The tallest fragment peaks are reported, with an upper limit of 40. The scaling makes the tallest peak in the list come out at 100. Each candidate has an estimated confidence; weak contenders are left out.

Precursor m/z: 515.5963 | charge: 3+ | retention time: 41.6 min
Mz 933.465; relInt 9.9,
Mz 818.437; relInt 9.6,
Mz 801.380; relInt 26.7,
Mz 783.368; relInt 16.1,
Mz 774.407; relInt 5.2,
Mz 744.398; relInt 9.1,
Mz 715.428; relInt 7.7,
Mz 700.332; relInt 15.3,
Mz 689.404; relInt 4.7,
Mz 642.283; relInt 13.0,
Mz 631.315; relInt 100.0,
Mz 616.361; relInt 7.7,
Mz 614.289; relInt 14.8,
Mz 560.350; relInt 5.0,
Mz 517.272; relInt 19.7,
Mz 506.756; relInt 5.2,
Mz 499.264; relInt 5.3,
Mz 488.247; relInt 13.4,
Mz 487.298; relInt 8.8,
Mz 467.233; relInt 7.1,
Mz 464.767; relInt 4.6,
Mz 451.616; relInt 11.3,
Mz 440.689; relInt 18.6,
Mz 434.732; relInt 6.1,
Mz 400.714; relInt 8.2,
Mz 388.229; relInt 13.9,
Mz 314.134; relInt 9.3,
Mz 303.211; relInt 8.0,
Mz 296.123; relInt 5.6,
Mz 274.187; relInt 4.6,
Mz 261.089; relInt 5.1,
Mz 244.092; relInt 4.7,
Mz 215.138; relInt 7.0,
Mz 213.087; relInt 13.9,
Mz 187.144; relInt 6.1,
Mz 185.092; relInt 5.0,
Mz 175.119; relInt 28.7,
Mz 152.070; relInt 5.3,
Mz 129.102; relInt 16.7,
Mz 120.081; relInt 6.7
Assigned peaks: y1 (175.119); y2 (274.187); y3 (388.229); y4 (517.272); y5 (631.315); y6 (744.398); b6 (700.332); b7 (801.380); y4-H2O (499.264); y5-NH3 (614.289); b7-H2O (783.368); internal PD-CO (185.092); internal TI-CO (187.144); internal PD (213.087); internal TI (215.138); internal NE (244.092); internal ME (261.089); internal PDT-H2O (296.123); internal PDT (314.134)
Top candidate: KVMEPDTINENVR, confident
Modifications: none
Calculated monoisotopic mass: 1543.7664 Da
Precursor error: +0.4 ppm
Intensity explained: 63%
Backbone bonds with an ion: 7 of 12
Protein's organism: Marchantia polymorpha
Neutral mass: 1543.767 Da

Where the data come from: Organism of origin: Marchantia polymorpha. Experimental condition: run type: fraction series; material: thallus with rhizoids; pooled conditions: Tak-1, Tak-2, Mpfer-1, Mpmri-1; extract: strong cation exchange fractionation; fraction: SCX fraction 7. The peptides come from proteins digested with trypsin. Measured on Q Exactive Plus (HCD).